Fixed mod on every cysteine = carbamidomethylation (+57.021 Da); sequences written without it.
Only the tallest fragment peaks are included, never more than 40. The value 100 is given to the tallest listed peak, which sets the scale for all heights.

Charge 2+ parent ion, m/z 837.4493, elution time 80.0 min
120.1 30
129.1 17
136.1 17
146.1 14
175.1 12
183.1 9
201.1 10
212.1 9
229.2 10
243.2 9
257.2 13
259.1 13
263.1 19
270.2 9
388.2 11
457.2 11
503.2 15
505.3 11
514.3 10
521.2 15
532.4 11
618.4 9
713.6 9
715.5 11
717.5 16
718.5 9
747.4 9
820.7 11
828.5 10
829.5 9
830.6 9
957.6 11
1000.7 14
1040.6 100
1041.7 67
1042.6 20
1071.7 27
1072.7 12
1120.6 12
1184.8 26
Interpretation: EEFDIPLIVIGCIR (confidence 99%)
Molecular formula: C76H124N18O22S
Mass error: -1.1 ppm
Cleavages seen: 8 of 13
Neutral mass: 1672.884 Da
Stretches of unproven order: F3-D4, P6-L7, G11-I13
What each peak is: 120.1: imm(F), 175.1: y1, 259.1: b2, 270.2: y2-H2O, 388.2: b3-H2O, 503.2: b4-H2O, 505.3: y4, 521.2: b4, 618.4: y5, 717.5: y6, 718.5: y6 isotope, 828.5: prec-H2O^2+, 830.6: y7, 957.6: b8, 1040.6: y9, 1041.7: y9 isotope

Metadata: Biological source: Exaiptasia diaphana. Sample conditions: material: host tissue fraction (symbionts removed). Digestion of the proteins employed trypsin. The instrument in this experiment was Orbitrap Fusion Lumos; ions were fragmented by HCD. The fragment scans are low resolution (about ±0.5 m/z).